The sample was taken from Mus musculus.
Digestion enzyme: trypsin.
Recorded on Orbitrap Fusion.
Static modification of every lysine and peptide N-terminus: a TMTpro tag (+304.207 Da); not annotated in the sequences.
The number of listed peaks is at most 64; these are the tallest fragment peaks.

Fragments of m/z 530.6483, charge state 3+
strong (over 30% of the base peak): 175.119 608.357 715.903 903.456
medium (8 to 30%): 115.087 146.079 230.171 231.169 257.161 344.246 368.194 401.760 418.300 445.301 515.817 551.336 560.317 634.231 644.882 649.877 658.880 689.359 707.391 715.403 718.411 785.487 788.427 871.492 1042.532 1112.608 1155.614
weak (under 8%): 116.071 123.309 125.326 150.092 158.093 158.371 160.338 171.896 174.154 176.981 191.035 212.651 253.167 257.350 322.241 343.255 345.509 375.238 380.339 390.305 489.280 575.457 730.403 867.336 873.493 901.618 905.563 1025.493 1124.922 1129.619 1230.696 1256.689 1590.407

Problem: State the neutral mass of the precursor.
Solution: The calculation (m/z − 1.00728) × 3 returns 1588.923 Da.

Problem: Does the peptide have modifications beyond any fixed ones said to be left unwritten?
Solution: The answer is no.

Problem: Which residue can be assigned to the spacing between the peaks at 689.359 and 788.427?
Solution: The spacing of 99.068 matches valine (V), whose residue mass is 99.068.

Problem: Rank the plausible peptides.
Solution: ILRDVEANTVR
Estimated confidence: almost certain, 99%

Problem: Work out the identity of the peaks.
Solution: {"y1-NH3": 158.09, "y1": 175.12, "y2-NH3": 257.16, "b3^2": 344.25, "y3": 375.24, "a1": 390.31, "b4^2": 401.76, "b1": 418.30, "y4": 489.28, "b6^2": 515.82, "b7^2": 551.34, "y5": 560.32, "b8^2": 608.36, "b9-H2O^2": 649.88, "b9^2": 658.88, "y6": 689.36, "b4-NH3": 785.49, "y7": 788.43, "y8": 903.46, "y9-NH3": 1042.53, "y10-NH3": 1155.61}

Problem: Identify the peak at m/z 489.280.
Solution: m/z 489.280 is y4: the last 4 residues (NTVR), charge 1+.

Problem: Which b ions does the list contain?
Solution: b1, b3, b4, b6, b7, b8 and b9.

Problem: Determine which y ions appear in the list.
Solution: y1, y3, y4, y5, y6, y7 and y8.